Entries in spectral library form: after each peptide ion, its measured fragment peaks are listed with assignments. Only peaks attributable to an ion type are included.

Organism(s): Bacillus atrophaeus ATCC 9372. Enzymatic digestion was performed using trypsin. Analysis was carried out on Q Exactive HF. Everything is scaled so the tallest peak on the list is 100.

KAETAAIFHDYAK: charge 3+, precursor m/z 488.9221
964.481  9.1 "y8"
893.465  7.9 "y7"
780.362  32.2 "y6"
633.298  21.6 "y5"
572.303  18.8 "b6"
555.278  7.7 "b6-NH3"
501.267  8.1 "b5"
496.240  12.9 "y4"
487.196  7.3 "internal-HDYA"
483.248  9.6 "prec-NH3^3+"
447.231  8.4 "y7^2+"
390.690  8.6 "y6^2+"
381.212  7.7 "y3"
302.135  7.3 "internal-AET"
284.122  7.2 "internal-AET-H2O"
201.123  10.8 "y2-NH3"
200.138  7.5 "b2"
183.114  6.9 "b2-NH3"
147.113  34.1 "y1"
136.076  14.8 "immonium Y"
130.086  24.0 "y1-NH3"
129.102  100.0 "y1-H2O"
120.081  56.9 "immonium F"
110.072  31.7 "immonium H"
102.056  10.9 "immonium E"
ID confidence: 99%

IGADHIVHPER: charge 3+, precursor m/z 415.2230
750.430  15.2 "y6"
637.338  36.6 "y5"
565.790  34.7 "y10^2+"
538.274  28.2 "y4"
501.756  7.7 "y8^2+"
494.239  10.1 "b5"
466.243  9.2 "a5"
444.244  10.0 "y7^2+"
401.213  35.3 "y3"
381.150  13.6 "internal-GADH"
175.119  24.5 "y1"
110.072  18.9 "immonium H"
86.097  100.0 "immonium L/I"
ID confidence: 99%

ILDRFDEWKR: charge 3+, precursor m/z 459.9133
632.824  100.0 "y9^2+"
576.281  54.9 "y8^2+"
518.769  29.5 "y7^2+"
489.288  11.1 "y3"
303.213  13.2 "y2"
199.180  23.5 "a2"
175.118  39.0 "y1"
120.080  78.8 "immonium F"
102.055  24.0 "immonium E"
ID confidence: 99%

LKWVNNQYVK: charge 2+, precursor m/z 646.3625
1050.535  50.7 "y8"
1033.512  3.6 "y8-NH3"
864.457  22.4 "y7"
765.388  12.9 "y6"
589.818  9.4 "y9^2+"
527.338  3.2 "b4"
428.265  8.5 "b3"
409.243  3.2 "y3"
246.179  4.0 "y2"
242.186  14.8 "b2"
225.160  2.9 "b2-NH3"
214.118  3.5 "internal-VN"
186.124  3.1 "internal-VN-CO"
159.091  4.0 "immonium W"
147.113  8.7 "y1"
136.075  4.6 "immonium Y"
130.087  3.3 "y1-NH3"
129.102  100.0 "y1-H2O"
ID confidence: 99%